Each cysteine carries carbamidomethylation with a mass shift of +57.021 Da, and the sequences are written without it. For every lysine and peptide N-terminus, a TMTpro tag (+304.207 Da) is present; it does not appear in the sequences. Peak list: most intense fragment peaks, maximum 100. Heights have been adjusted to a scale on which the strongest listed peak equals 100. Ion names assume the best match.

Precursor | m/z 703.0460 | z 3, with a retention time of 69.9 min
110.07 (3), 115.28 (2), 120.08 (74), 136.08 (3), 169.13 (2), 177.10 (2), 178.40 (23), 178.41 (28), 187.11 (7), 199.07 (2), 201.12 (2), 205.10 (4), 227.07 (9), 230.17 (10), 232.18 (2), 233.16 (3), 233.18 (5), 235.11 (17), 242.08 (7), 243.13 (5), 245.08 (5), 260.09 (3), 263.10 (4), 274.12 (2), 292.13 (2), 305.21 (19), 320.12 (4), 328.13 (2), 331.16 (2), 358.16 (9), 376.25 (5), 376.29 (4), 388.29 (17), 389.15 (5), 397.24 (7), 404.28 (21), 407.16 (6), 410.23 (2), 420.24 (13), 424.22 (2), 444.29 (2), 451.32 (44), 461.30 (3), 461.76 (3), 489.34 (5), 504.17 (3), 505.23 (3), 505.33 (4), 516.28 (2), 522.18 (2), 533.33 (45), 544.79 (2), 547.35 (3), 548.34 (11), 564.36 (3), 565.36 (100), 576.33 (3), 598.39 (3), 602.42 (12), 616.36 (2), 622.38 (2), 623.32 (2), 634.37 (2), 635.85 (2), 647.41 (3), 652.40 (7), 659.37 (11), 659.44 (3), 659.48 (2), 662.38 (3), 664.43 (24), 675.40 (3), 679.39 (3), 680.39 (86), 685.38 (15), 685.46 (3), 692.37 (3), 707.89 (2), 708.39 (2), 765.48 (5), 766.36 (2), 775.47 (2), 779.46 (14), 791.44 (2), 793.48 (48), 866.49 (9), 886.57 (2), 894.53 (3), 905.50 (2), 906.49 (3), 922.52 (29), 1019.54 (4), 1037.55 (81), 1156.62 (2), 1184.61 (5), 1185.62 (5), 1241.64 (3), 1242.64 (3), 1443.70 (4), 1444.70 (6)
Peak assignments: 120.08 (imm F) | 177.10 (internal FG-CO) | 205.10 (internal FG) | 227.07 (internal ED-H2O) | 235.11 (internal DF-CO) | 242.08 (internal GSD-H2O) | 243.13 (internal LE) | 245.08 (internal ED) | 260.09 (internal GSD) | 263.10 (internal DF) | 274.12 (internal FGS-H2O) | 292.13 (internal FGS) | 305.21 (tag ion) | 320.12 (internal DFG) | 358.16 (internal LED) | 376.29 (a1) | 404.28 (b1) | 407.16 (internal DFGS) | 451.32 (y1) | 505.23 (internal FLED) | 505.33 (a2) | 533.33 (b2) | 547.35 (y2-H2O) | 548.34 (y2-NH3) | 565.36 (y2) | 647.41 (y3-NH3) | 652.40 (a3) | 662.38 (b3-H2O) | 664.43 (y3) | 680.39 (b3) | 765.48 (a4) | 775.47 (b4-H2O) | 779.46 (y4) | 793.48 (b4) | 866.49 (y5) | 894.53 (a5) | 905.50 (y6-H2O) | 906.49 (y6-NH3) | 922.52 (b5) | 1019.54 (b6-H2O) | 1037.55 (b6) | 1156.62 (a7) | 1184.61 (b7) | 1185.62 (b7 13C) | 1241.64 (b8) | 1242.64 (b8 13C) | 1443.70 (b10) | 1444.70 (b10 13C)
Ranking:
  VEFLEDFGSDVNK 99%
PTMs: only the fixed ones
Chemical formula: C83[13C]14H149N17[15N]4O30
Precursor mass error: +1.5 ppm
Intensity explained: 75%
Bonds covered: 12 of 12
Protein: Pre-mRNA-processing factor 39 (PRPF39, Q86UA1)
Residues: 574-586
Taxon: Homo sapiens
Measured neutral mass: 2106.116 Da

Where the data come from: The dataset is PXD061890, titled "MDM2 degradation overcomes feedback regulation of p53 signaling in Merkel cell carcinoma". Material from Homo sapiens was analysed. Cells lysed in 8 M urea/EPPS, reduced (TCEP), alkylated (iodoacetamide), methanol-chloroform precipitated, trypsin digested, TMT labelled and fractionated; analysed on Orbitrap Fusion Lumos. Peptides were generated by digestion with trypsin. Which instrument and fragmentation? Orbitrap Fusion Lumos and HCD.